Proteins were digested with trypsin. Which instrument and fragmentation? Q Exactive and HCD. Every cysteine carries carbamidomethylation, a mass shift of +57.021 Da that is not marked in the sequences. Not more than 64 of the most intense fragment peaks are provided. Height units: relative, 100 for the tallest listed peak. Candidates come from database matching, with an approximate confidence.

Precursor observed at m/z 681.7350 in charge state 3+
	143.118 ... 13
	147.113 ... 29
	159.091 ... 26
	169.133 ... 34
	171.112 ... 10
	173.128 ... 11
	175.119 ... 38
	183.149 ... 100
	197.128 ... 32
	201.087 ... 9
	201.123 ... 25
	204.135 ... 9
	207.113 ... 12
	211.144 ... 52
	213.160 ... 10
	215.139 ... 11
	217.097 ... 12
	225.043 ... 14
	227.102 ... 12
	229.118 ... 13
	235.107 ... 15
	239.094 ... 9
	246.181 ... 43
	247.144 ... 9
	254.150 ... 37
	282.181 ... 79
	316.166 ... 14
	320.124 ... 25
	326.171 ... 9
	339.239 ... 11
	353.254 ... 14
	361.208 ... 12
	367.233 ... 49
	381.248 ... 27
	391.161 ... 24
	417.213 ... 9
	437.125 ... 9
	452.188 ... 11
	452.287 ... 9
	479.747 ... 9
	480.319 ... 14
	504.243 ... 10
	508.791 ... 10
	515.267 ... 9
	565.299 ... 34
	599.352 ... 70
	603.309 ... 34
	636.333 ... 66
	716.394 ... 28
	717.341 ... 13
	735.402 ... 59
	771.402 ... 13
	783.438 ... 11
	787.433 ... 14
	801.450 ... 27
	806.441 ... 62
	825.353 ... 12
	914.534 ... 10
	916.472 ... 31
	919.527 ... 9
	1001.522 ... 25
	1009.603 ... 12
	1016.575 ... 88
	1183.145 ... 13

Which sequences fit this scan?
FSVLTPVGLLPIAVAGFDVK
How sure: 0.99

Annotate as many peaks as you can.
147.113 (y1 +K), 246.181 (y2 +V), 361.208 (y3 +D), 565.299 (y5 +GF), 636.333 (y6 +A), 735.402 (y7 +V), 806.441 (y8 +A), 919.527 (y9 +I), 1016.575 (y10 +P), 508.791 (y10²⁺), 235.107 (b2 +FS), 801.450 (b8), 914.534 (b9 +L), 217.097 (b2-H2O), 316.166 (b3-H2O), 783.438 (b8-H2O), 1009.603 (b10-H2O), 207.113 (a2), 254.150 (internal PVG), 282.181 (internal PIA), 320.124 (internal GFD), 367.233 (internal PVGL), 381.248 (internal GLLP), 391.161 (internal AGFD), 452.287 (internal PIAVA), 480.319 (internal PVGLL)